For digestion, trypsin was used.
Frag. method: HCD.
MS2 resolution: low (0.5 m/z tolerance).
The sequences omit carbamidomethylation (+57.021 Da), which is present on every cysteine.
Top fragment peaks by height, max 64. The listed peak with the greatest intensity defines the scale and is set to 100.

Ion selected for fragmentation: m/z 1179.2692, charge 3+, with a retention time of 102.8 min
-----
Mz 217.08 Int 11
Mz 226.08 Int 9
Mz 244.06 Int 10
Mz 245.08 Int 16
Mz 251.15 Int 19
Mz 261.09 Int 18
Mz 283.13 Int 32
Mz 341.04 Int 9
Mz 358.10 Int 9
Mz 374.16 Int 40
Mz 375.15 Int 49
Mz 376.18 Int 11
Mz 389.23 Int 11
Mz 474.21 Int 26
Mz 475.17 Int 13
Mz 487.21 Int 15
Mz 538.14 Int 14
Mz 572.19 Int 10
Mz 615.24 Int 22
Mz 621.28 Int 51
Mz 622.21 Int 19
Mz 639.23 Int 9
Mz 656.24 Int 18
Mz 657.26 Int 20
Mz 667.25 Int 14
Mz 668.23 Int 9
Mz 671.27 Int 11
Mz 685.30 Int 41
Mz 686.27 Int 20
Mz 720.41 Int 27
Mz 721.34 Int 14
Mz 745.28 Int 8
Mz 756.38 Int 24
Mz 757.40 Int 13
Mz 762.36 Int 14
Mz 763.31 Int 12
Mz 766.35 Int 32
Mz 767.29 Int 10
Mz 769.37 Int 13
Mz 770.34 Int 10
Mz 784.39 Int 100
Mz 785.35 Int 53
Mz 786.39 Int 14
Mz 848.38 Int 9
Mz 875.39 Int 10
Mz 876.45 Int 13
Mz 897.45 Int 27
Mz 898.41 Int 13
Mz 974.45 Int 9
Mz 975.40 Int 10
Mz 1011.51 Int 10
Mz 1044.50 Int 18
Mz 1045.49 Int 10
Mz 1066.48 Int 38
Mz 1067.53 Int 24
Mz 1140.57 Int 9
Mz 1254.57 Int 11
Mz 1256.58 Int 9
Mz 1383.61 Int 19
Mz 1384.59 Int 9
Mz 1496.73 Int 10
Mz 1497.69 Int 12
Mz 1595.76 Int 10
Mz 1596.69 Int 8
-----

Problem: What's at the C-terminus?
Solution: That is lysine (K).

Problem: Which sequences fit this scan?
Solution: LHTDAFVPGQPFELQFLVLENEYQVFVNNK
Probability: 0.99
Other candidates: none in contention

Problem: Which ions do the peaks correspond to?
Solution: 261.09 [y2], 375.15 [y3], 474.21 [y4], 621.28 [y5], 848.38 [y7], 1011.51 [y8], 1140.57 [y9], 1254.57 [y10], 1383.61 [y11], 1496.73 [y12], 1595.76 [y13], 251.15 [b2], 538.14 [b5], 685.30 [b6], 784.39 [b7], 1066.48 [b10], 656.24 [b12 2+], 244.06 [y2-NH3], 358.10 [y3-NH3], 667.25 [b6-H2O], 766.35 [b7-H2O], 657.26 [a6], 756.38 [a7], 720.41 [y6 or b13 2+], 376.18 [y3 isotope], 622.21 [y5 isotope], 686.27 [b6 isotope], 767.29 [b7-H2O isotope], 785.35 [b7 isotope], 1067.53 [b10 isotope], 1384.59 [y11 isotope], 1596.69 [y13 isotope]

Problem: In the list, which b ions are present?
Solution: b2, b5, b6, b7, b10 and b12.

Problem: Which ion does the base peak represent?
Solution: The peak at m/z 784.39 is assigned to b7, which represents the first 7 residues (LHTDAFV), charge 1+.

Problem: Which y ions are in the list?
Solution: y2, y3, y4, y5, y7, y8, y9, y10, y11, y12 and y13.

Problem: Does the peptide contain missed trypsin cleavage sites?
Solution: None.